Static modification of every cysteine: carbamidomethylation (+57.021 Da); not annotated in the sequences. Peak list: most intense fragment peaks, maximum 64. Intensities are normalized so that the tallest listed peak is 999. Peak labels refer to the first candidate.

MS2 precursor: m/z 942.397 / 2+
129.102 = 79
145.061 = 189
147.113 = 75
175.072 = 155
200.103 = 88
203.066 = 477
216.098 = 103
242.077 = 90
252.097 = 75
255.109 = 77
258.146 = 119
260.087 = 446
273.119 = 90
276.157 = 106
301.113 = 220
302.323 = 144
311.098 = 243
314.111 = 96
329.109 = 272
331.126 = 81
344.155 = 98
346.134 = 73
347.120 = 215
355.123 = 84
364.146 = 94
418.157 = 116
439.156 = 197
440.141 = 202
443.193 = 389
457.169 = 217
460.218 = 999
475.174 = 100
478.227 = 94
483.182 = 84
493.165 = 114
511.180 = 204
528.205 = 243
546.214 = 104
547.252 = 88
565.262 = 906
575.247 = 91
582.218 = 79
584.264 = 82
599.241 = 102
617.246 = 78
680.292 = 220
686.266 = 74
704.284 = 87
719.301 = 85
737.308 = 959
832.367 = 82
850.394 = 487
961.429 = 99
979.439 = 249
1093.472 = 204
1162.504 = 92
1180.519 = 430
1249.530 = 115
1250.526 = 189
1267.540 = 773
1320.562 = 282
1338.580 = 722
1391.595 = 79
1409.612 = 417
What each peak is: 147.113 y1 +K | 276.157 y2 +E | 478.227 y3 +W(ox) | 565.262 y4 +S | 680.292 y5 +D | 737.308 y6 +G | 850.394 y7 +L | 979.439 y8 +E | 1093.472 y9 +N | 547.252 y9++ | 1180.519 y10 +S | 1267.540 y11 +S | 1338.580 y12 +A | 1409.612 y13 +A | 203.066 b2 +SD | 260.087 b3 +G | 347.120 b4 +S | 475.174 b5 +Q | 546.214 b6 +A | 617.246 b7 +A | 704.284 b8 +S | 129.102 y1-H2O | 258.146 y2-H2O | 460.218 y3-H2O | 719.301 y6-H2O | 832.367 y7-H2O | 961.429 y8-H2O | 1162.504 y10-H2O | 1249.530 y11-H2O | 1250.526 y11-NH3 | 1320.562 y12-H2O | 1391.595 y13-H2O | 242.077 b3-H2O | 329.109 b4-H2O | 457.169 b5-H2O | 528.205 b6-H2O | 599.241 b7-H2O | 686.266 b8-H2O | 175.072 a2 | 145.061 int. GS | 200.103 int. QA | 216.098 int. SQ | 255.109 int. GSQ-H2O | 273.119 int. GSQ | 331.126 int. SNE | 344.155 int. GSQA | 418.157 int. SSNE
Suggested sequence: SDGSQAASSNELGDSW(ox)EK (good, 90%)
Modifications: oxidation on W16; Molecular formula: C75H114N22O35; Matched intensity: 82%; Cleavages seen: 16 of 17; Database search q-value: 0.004; Protein: Mucin-2 (Fcgbpl1, E9PVG8)

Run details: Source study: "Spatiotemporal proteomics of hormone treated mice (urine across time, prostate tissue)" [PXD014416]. The sample was sourced from Mus musculus. Sample details: material: prostate; treatment: untreated; time: 8 weeks. Digestion of the proteins employed trypsin. Tandem mass spectra were obtained on Q Exactive by means of HCD fragmentation.